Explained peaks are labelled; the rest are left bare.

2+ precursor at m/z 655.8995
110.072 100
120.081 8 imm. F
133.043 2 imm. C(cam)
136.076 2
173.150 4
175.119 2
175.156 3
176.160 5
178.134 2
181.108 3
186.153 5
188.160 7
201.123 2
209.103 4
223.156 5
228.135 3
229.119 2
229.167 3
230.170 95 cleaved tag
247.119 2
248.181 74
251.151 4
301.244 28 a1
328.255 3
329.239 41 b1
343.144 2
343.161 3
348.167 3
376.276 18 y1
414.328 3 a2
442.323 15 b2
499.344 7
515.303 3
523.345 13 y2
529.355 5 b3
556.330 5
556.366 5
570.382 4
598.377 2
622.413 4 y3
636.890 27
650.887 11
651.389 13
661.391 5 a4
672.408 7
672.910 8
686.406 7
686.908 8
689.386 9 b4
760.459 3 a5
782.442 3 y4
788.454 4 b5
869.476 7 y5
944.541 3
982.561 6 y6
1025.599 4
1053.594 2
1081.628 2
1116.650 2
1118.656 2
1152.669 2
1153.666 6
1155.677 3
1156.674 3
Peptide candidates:
  (tmt)-VLSC(cam)VFK(tmt) 99%
Modifications: a TMT 6/10/11-plex tag on the N-terminus, carbamidomethylation on C4 and a TMT 6/10/11-plex tag on K7
Mass error: +0.8 ppm
Intensity explained: 42%
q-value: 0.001
Residues the ladder does not order: none

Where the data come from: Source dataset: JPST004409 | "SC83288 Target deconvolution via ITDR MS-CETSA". organism=Plasmodium falciparum. Recorded for this sample: run type: fraction series; material: live cells; treatment: SC83288 dose series and vehicle (DMSO); thermal challenge temperature: 37 °C; TMT channels: 10-point SC83288 concentration range and DMSO; fraction: 8. The protein sample was treated with trypsin for digestion. Peptides were fragmented with HCD and the spectra were recorded on Q Exactive.